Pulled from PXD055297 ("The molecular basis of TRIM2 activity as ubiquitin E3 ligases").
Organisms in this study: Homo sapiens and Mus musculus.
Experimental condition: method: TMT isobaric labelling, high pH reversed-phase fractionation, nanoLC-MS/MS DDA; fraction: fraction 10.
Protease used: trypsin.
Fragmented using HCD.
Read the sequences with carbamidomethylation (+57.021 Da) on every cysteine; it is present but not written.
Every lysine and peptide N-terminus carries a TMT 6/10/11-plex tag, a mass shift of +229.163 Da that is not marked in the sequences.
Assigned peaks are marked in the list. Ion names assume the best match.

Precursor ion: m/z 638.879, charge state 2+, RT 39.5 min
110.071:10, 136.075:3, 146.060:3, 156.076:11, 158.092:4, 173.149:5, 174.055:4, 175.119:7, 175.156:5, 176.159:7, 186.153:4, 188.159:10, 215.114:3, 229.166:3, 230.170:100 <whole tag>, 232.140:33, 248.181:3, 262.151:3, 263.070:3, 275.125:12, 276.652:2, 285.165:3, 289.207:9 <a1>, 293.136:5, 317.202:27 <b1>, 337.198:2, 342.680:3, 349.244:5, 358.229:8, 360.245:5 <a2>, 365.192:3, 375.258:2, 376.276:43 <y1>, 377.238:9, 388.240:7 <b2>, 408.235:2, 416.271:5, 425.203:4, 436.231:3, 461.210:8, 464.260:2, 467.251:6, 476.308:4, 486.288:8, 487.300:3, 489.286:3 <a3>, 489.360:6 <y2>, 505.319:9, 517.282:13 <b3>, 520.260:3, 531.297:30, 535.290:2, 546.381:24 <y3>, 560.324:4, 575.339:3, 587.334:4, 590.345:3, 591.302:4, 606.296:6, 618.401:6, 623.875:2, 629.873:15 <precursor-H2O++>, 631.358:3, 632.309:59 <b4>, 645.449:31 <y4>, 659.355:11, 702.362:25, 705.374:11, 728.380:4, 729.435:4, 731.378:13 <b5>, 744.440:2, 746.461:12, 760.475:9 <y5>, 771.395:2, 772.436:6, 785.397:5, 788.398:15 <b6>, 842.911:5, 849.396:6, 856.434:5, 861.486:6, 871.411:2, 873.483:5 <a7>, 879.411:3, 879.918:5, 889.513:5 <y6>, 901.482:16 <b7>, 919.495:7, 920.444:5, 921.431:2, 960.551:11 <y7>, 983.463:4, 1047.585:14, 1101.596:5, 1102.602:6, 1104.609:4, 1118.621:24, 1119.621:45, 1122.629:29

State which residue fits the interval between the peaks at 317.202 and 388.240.
A residue mass of 71.037, that of alanine (A), matches the observed gap of 71.038.

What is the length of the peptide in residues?
It contains 8 residues.

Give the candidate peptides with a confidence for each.
SAEDVGLK 99%
Probable co-eluting peptide: FVNDYDKDNDGR (3+), giving y1 175.119, y2 232.140, y4 461.210, b2 476.308, b3 590.345, b4 705.374, b6 983.463